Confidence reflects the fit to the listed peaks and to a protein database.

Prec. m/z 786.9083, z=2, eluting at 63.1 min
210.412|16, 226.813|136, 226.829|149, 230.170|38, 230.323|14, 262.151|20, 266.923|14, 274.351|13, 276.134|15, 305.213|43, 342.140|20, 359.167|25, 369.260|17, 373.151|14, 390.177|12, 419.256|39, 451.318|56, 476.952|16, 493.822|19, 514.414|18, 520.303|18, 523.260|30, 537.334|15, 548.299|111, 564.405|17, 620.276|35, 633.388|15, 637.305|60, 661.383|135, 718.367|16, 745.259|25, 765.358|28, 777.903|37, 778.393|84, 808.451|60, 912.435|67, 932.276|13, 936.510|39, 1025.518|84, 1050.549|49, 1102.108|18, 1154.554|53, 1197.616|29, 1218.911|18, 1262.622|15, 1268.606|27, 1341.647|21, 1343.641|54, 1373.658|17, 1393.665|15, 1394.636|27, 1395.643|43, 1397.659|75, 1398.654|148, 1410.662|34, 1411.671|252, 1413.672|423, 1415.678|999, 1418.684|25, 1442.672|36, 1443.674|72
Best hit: [TMTpro]-NEIFQNFNSR 99%
Elemental formula: C63[13C]7H106N18[15N]2O21
Theoretical neutral mass: 1571.8017 Da
Precursor mass error: +0.2 ppm
Backbone bonds with an ion: 8 of 9
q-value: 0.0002
Source protein: Chromosome partition protein Smc (smc, Q6MNS9)
Assignments: 661.383 (b3); 548.299 (b2); 778.393 (p-NH3++); 1025.518 (y8); 912.435 (y7); 637.305 (y5); 808.451 (b4); 1154.554 (y9); 1050.549 (b6); 305.213 (intact tag); 419.256 (b1); 936.510 (b5); 777.903 (p-H2O++); 620.276 (y5-NH3); 523.260 (y4); 1197.616 (b7); 765.358 (y6); 359.167 (y3-NH3); 262.151 (y2); 520.303 (a2); 633.388 (a3); 390.177 (internal FQN)

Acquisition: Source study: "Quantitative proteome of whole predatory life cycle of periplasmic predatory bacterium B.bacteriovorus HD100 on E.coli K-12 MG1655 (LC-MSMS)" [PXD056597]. Sample from Bdellovibrio bacteriovorus HD100. Sample details: strain: HD100 and K-12 MG1655; material: cell pellet; genotype: wild type; medium: Ca/HEPES buffer. Proteolysis: trypsin. The instrument in this experiment was Orbitrap Fusion Lumos.